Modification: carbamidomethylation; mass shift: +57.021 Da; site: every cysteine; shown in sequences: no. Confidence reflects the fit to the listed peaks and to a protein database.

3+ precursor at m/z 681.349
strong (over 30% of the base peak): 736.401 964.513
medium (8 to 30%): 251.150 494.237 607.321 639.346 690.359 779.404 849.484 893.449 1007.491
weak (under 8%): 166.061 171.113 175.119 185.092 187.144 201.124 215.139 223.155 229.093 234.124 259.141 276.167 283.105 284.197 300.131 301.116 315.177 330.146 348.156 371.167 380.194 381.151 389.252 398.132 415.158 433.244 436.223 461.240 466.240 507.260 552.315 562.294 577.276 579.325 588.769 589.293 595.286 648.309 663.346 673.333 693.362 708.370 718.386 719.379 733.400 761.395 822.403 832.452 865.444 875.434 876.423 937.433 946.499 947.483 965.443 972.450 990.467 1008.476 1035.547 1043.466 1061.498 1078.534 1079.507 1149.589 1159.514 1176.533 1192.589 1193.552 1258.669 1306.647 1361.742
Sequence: LHENLTANNADLPSYITR, 0.99
Intensity explained: 86% | Backbone bonds with an ion: 16 of 17 | Stretches of unproven order: L1-H2
Ion assignments: y1 175.119, int PS 185.092, int LT-CO 187.144, int LT 215.139, a2 223.155, int NN 229.093, b2 251.150, y2-NH3 259.141, y2 276.167, int ANN 300.131, int NAD 301.116, int PSY-H2O 330.146, int PSY 348.156, int ANNA 371.167, b3 380.194, int HEN 381.151, y3 389.252, int NNAD 415.158, int LPSY 461.240, a4 466.240, b4 494.237, y4 552.315, a5 579.325, b11-NH3++ 588.769, b5 607.321, y5 639.346, b6-H2O 690.359, b6 708.370, y6-H2O 718.386, y6-NH3 719.379, y6 736.401, b7-H2O 761.395, b7 779.404, y7-NH3 832.452, y7 849.484, b8-H2O 875.434, b8-NH3 876.423, b8 893.449, y8-H2O 946.499, y8-NH3 947.483, y8 964.513, b9-NH3 990.467, b9 1007.491, y9 1035.547, b10-NH3 1061.498, b10 1078.534, y10 1149.589, b11-NH3 1176.533, b11 1193.552, b12 1306.647
Likely also present: GILAADESVATMGK/2 at m/z 681.85, with b2 171.113, b3 284.197, y4 436.223, y5 507.260, y7 693.362, y8 822.403, y9 937.433, y11 1079.507, y12 1192.589

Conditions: Experimental condition: organism: Cuerna striata; material: spermatostyles (pooled from several males); extract: SDS-PAGE gel slice, in-gel tryptic digest; fraction: gel slice 4. The enzyme used for digestion was trypsin. What were the spectra measured on? Orbitrap Fusion Lumos.